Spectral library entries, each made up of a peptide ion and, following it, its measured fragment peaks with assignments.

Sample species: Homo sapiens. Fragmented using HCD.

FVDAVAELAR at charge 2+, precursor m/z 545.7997
(120.0816 95.8) [immonium F]
(129.1028 1.2)
(136.0761 1.5)
(158.0928 3.5) [y1-NH3+]
(159.0770 2.6) [internal-DA-CO]
(169.1344 1.6)
(171.1129 1.3) [internal-AV]
(175.1198 17.9) [y1+]
(187.0722 4.2) [internal-DA]
(187.1446 1.5)
(199.1810 5.0)
(201.0878 3.5) [internal-AE]
(215.1033 2.7) [internal-VD]
(215.1389 2.3)
(219.1502 96.6) [a2+]
(227.1761 3.0)
(229.1307 3.7)
(240.1355 1.2)
(241.1193 1.1)
(245.1661 1.3)
(246.1572 3.8) [y2+]
(247.1451 19.0) [b2+]
(268.1310 1.0)
(272.1729 5.7)
(273.1612 1.5)
(273.1973 2.5)
(286.1413 14.1) [internal-VDA]
(300.1565 1.0) [internal-VAE]
(314.1719 3.3) [internal-AEL]
(334.1417 1.1)
(342.2151 3.9) [y3-NH3+]
(357.1766 1.2) [internal-DAVA]
(357.2165 1.0)
(359.2423 16.1) [y3+]
(362.1722 20.9) [b3+]
(385.2085 2.8) [internal-VDAV]
(388.1882 1.2)
(405.2148 5.6) [a4+]
(433.2123 5.6) [b4+]
(470.2726 1.4) [y4-H2O+]
(486.2190 1.3)
(487.2595 1.1)
(488.2855 10.2) [y4+]
(542.3041 1.1)
(559.3228 57.1) [y5+]
(570.7957 1.3)
(638.3981 1.4)
(658.3924 30.3) [y6+]
(705.3514 1.2)
(729.4288 36.1) [y7+]
(826.4420 1.5) [y8-H2O+]
(827.4297 3.5) [b8-H2O+]
(844.4558 100.0) [y8+]
(862.4634 1.1)
(943.5243 6.0) [y9+]
Conf.: almost certain

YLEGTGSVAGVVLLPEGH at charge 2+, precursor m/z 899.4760
(101.0713 4.2)
(110.0714 10.6) [immonium H]
(120.0808 13.6)
(129.1025 9.3)
(130.0861 3.3)
(136.0756 47.9) [immonium Y]
(137.1167 4.0)
(141.1021 2.5)
(143.1175 5.0)
(147.1130 5.6)
(155.0810 4.4)
(155.1270 2.5)
(156.0764 21.0) [y1+]
(159.0764 3.8) [internal-GT]
(159.0914 5.7)
(169.0970 4.3) [internal-SV-H2O]
(169.1330 4.2)
(173.1280 4.9)
(175.1186 10.8)
(183.1126 4.4)
(183.1492 11.5) [internal-LP-CO]
(185.0918 2.5)
(185.1282 5.9)
(185.1646 5.9) [internal-VL-CO]
(187.1073 5.1) [internal-SV]
(187.1438 4.1)
(199.1083 3.9) [internal-PE-CO]
(201.1233 5.3)
(211.1432 8.0) [internal-LP]
(212.1026 10.6)
(213.0989 28.6) [y2+]
(213.1598 4.4) [internal-VL]
(215.1388 8.1) [internal-LE-CO]
(226.1186 7.6)
(227.1030 7.8) [internal-PE]
(228.1350 4.3) [internal-VAG]
(243.1345 6.1) [internal-LE]
(249.1593 39.9) [a2+]
(277.1542 18.5) [b2+]
(282.1810 4.0)
(283.1388 7.6)
(284.1219 6.8) [internal-PEG]
(302.1353 5.1)
(326.1787 5.6)
(327.1303 2.6)
(327.2012 4.1) [internal-VAGV]
(332.1594 4.5)
(341.2182 4.4)
(342.1393 5.2) [y3+]
(352.1240 3.8)
(354.1737 5.5)
(369.2483 4.1) [internal-GVVL]
(421.1827 6.0) [y4-H2O+]
(439.1929 100.0) [y4+]
(440.2877 6.1)
(552.2763 16.7) [y5+]
(553.3612 3.1)
(665.3663 8.0) [y6+]
(764.4285 6.6) [y7+]
(896.4465 6.2)
(897.4349 6.1)
(920.5179 4.4) [y9+]
(1442.6736 4.7)
(1443.6870 5.3)
Conf.: almost certain

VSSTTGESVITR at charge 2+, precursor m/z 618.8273
(101.0713 11.1)
(102.0553 8.6) [immonium E]
(129.1021 44.6)
(130.0870 9.3)
(136.0755 18.8)
(143.0818 8.2)
(147.1130 36.0)
(159.1127 38.0) [a2+]
(161.0926 9.0) [internal-ST-CO]
(169.0980 14.2) [b2-H2O+]
(171.0775 8.8) [internal-ST-H2O]
(171.1134 8.5)
(175.0716 8.9) [internal-SS]
(175.1183 18.5) [y1+]
(185.0934 10.2) [internal-TT-H2O]
(187.1077 36.5) [b2+]
(189.0883 16.1) [internal-ST]
(201.0891 8.3)
(201.1247 9.2)
(203.1035 7.7) [internal-TT]
(228.0993 7.6)
(242.1523 8.8)
(245.1298 7.2)
(256.1297 23.5) [b3-H2O+]
(258.1109 14.3)
(260.1973 7.1)
(267.1180 8.6)
(274.1426 7.6) [b3+]
(276.1695 12.5) [y2+]
(304.1642 11.2)
(357.1805 10.1) [b4-H2O+]
(389.2553 12.2) [y3+]
(391.2330 53.6)
(395.1856 7.8)
(473.2567 8.7) [y9-H2O++]
(482.2675 8.0) [y9++]
(488.3301 7.9)
(507.7627 36.9)
(522.7803 7.8)
(551.2921 9.0)
(562.7604 21.8)
(575.3508 34.0) [y5+]
(586.7982 10.1)
(590.6464 9.8)
(600.8280 10.0)
(601.3487 8.9)
(609.2952 8.4)
(609.8234 11.7) [precursor-H2O++]
(660.3844 8.3)
(704.3941 22.3) [y6+]
(726.3898 16.9)
(735.3708 13.0)
(761.4153 100.0) [y7+]
(778.4232 9.7)
(806.4024 7.8)
(844.4727 9.0)
(862.4642 97.5) [y8+]
(935.4434 7.5)
(963.5146 45.1) [y9+]
(996.4899 7.5)
(1050.5403 80.1) [y10+]
(1124.5496 14.9)
(1137.3701 9.7)
(1137.6221 70.4)
Conf.: almost certain